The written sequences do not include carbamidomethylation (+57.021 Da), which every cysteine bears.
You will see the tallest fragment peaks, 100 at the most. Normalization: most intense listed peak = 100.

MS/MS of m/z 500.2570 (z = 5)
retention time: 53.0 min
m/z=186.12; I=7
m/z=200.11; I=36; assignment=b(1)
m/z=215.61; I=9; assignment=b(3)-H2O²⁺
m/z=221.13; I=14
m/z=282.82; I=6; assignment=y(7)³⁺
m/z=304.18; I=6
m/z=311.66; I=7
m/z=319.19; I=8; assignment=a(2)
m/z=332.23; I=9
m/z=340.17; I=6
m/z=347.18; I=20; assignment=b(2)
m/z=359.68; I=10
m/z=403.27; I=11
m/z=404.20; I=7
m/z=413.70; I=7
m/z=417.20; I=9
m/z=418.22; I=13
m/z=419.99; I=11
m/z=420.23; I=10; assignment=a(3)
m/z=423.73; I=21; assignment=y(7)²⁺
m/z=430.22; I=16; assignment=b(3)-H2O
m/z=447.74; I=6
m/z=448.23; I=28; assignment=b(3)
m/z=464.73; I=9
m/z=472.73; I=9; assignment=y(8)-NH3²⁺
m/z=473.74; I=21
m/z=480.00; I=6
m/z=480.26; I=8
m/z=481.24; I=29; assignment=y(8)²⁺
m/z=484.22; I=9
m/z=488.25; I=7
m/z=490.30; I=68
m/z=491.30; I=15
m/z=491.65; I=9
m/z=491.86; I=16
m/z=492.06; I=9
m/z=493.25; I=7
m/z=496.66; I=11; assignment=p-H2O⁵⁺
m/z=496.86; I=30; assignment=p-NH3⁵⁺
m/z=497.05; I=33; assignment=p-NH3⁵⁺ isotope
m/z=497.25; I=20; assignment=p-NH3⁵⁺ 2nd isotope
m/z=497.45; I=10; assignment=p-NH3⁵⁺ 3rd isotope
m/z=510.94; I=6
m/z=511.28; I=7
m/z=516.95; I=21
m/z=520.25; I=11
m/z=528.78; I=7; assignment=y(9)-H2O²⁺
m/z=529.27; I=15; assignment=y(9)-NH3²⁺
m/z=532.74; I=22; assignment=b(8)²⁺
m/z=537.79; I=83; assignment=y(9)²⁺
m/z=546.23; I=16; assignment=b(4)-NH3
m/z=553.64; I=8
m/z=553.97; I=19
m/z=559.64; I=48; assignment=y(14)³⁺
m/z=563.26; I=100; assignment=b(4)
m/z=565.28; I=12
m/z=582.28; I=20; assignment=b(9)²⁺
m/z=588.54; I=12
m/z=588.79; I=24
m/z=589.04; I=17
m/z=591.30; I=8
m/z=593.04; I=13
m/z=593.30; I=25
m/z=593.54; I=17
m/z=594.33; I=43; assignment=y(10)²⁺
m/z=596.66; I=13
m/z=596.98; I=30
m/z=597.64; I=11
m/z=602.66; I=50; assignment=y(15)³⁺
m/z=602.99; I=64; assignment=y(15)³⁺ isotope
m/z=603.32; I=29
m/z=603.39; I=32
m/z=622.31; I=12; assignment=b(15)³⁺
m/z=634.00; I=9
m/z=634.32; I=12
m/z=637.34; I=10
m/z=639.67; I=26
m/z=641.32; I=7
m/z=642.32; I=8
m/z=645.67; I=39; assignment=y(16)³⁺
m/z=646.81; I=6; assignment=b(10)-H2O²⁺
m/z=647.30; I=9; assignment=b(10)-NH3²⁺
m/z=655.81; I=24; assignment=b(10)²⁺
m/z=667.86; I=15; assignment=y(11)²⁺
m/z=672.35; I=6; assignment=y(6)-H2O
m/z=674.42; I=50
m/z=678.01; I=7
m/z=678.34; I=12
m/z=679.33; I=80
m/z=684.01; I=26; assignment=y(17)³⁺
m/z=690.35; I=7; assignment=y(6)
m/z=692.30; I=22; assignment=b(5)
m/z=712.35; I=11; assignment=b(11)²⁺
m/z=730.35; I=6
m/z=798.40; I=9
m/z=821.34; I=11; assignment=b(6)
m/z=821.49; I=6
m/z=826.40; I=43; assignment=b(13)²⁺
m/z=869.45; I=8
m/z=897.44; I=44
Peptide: [Carbamyl]-RFTDEESRVFLLDRGNTRDK
Estimated confidence: 99%
Calculated mass: 2496.2469 Da | Explained intensity: 52% | Bonds covered: 14 of 19 | Protein match: Bcl-2-associated transcription factor 1 (BCLAF1, Q9NYF8) | Residues: 339-358 | Measured neutral mass: 2496.249 Da | Order taken from the database: S7-R8, N16-K20
Further peaks fit a co-eluting peptide: RGFGFGGFAISAGKK, 3+, precursor 500.61. Ions: 332.23 is y(3), 403.27 is y(4), 418.22 is b(4), 490.30 is y(5), 603.39 is y(6), 674.42 is y(7), 679.33 is b(7), 821.49 is y(8), 897.44 is b(9)

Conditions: The sample is from Homo sapiens. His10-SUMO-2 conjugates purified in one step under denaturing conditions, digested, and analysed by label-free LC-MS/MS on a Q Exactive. Conditions of this sample: strain: U2OS; treatment: hydroxyurea; time: 24 h; extract: His10-SUMO-2 conjugate purification (denaturing). Enzyme: trypsin. Fragmentation was done with HCD.